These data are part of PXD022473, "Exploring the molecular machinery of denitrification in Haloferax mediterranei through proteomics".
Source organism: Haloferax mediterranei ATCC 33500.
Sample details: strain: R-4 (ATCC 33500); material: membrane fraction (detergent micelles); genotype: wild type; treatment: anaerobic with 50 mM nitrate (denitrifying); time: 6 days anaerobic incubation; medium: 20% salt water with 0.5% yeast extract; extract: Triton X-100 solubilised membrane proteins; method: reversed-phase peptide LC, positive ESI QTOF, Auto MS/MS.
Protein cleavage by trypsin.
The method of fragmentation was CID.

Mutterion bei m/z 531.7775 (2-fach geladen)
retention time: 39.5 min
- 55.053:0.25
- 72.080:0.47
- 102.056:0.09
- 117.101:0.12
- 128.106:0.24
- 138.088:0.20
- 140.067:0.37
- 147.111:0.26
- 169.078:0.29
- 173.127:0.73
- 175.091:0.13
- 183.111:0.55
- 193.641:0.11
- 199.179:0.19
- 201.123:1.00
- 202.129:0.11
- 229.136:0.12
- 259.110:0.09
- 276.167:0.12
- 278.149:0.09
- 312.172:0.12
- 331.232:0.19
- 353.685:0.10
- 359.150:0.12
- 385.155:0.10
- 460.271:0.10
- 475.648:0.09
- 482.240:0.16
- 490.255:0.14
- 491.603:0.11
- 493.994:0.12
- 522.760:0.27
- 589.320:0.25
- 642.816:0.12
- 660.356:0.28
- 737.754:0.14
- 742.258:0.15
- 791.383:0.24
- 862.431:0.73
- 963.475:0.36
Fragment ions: 147.11 (y1 +K); 331.23 (y3 +LA); 460.27 (y4 +E); 589.32 (y5 +E); 660.36 (y6 +A); 791.38 (y7 +M); 862.43 (y8 +A); 963.48 (y9 +T); 482.24 (y9²⁺); 201.12 (b2 +VT); 183.11 (b2-H2O); 173.13 (a2); 522.76 (p-H2O²⁺); 72.08 (V immonium)
Proposed peptide: VTAMAEELAK
Probability: 99%
Modifications: none
Formula: C45H79N11O16S
Intensity explained: 59%
Cleavages seen: 8 of 9
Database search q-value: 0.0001
Protein match: 3-phosphoshikimate 1-carboxyvinyltransferase (aroA, I3R4C5)
Position in protein: 343-352
Species: Haloferax mediterranei
Neutral mass: 1061.540 Da
Order not fixed by the main ion series: L8-A9